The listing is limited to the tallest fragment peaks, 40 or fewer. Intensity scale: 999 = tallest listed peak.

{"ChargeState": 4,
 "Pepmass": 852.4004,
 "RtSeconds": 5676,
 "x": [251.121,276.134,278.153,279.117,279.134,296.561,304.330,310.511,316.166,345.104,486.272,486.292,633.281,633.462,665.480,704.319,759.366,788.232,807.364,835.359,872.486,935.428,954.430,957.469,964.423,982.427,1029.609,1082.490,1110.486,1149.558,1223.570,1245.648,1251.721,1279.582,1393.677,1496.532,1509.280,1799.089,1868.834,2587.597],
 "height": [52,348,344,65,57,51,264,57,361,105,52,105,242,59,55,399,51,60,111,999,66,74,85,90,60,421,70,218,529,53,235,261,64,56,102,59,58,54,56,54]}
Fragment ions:
- 278.153: y2
- 957.469: y8
- 1223.570: y10
- 1393.677: y12
- 633.281: b5
- 704.319: b6
- 835.359: b7
- 982.427: b8
- 1110.486: b9
- 964.423: b8-H2O
- 807.364: a7
- 954.430: a8
- 1082.490: a9
- 251.121: internal MF-CO
- 276.134: internal FQ
- 279.117: internal MF
- 316.166: internal PAF
- 486.272: internal PAFLG
Peptide call: FRCPEAMFQPAFLGMESAGIHETTYNSIMK
Reliability: 90%
Monoisotopic mass: 3405.5654 Da
Precursor mass error: +2.1 ppm
Explained intensity: 72%
Bond coverage: 9 of 29
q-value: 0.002

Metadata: The protease used was trypsin. Spectrometer: Q Exactive.